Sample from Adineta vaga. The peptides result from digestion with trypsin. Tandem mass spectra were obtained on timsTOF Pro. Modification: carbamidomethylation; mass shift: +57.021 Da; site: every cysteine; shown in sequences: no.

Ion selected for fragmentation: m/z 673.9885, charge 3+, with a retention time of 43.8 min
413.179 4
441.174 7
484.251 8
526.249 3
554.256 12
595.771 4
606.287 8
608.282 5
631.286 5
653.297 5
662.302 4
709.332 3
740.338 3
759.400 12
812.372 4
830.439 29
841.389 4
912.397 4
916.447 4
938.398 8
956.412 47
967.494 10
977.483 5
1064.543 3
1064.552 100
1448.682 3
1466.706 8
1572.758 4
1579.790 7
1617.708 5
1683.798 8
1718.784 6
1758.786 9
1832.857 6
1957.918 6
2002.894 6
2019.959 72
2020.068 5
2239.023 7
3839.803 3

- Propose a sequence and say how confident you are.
  #1 TSDHLWTDPHADELVQR, confident, 99%

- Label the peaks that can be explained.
  413.179 = a4 | 441.174 = b4 | 484.251 = y8^2 | 554.256 = b5 | 595.771 = b10^2 | 631.286 = b11^2 | 740.338 = b6 | 759.400 = y6 | 830.439 = y7 | 841.389 = b7 | 916.447 = y15^2 | 938.398 = b8-18 | 956.412 = b8 | 967.494 = y8 | 1064.552 = y9 | 1466.706 = y12 | 1579.790 = y13 | 2019.959 = parent

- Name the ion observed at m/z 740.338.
  m/z 740.338 corresponds to b6, i.e. the first 6 residues (TSDHLW), charge 1+.

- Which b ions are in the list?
  b4, b5, b6, b7, b8, b10 and b11.

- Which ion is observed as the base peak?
  Peak m/z 1064.552 -> y9: the last 9 residues (PHADELVQR), charge 1+.